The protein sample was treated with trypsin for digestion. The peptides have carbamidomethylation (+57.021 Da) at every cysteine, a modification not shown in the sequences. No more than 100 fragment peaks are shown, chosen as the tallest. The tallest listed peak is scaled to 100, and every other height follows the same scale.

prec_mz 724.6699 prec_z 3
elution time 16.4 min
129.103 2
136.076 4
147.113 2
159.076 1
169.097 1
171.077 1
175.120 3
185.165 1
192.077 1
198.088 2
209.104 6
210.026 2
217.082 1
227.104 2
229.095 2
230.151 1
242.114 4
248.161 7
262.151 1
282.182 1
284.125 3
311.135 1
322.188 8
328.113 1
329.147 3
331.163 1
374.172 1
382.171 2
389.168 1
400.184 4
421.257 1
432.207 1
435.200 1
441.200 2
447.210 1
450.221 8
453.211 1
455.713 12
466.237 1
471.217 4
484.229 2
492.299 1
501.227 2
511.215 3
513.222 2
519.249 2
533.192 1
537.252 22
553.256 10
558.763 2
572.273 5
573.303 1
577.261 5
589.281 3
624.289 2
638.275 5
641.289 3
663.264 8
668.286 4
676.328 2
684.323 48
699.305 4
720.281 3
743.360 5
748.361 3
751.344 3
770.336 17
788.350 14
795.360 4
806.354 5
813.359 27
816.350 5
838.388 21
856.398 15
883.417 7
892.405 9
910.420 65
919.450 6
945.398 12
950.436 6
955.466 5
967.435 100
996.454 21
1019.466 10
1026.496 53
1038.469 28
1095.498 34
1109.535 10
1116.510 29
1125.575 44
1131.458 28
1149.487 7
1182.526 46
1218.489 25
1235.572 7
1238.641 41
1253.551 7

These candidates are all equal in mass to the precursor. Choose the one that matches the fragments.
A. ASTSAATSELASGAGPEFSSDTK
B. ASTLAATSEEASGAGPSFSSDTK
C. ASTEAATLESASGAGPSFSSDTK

Select A (ASTSAATSELASGAGPEFSSDTK). The matched b and y ions number 18 for A, 7 for B and 9 for C.

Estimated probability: 0.99
Identified fragments:
ion	m/z
y1	147.113
y2	248.161
y4	450.221
y5	537.252
y6	684.323
y7	813.359
y8	910.420
y8^2	455.713
y9	967.435
y9^2	484.229
y10	1038.469
y11	1095.498
y12	1182.526
y13	1253.551
y15^2	748.361
b2	159.076
b9	806.354
b10	919.450
y1-H2O	129.103
y2-H2O	230.151
y4-H2O	432.207
y5-H2O	519.249
y7-H2O	795.360
y8-H2O	892.405
y13-H2O	1235.572
b3-H2O	242.114
b4-H2O	329.147
b5-H2O	400.184
b6-H2O	471.217
b7-H2O	572.273
b9-H2O	788.350
b13-H2O	1116.510
internal SE	217.082
internal PE	227.104
internal GPE	284.125
internal TSAA	331.163
internal PEF	374.172
internal ATSE	389.168
internal PEFSSD	663.264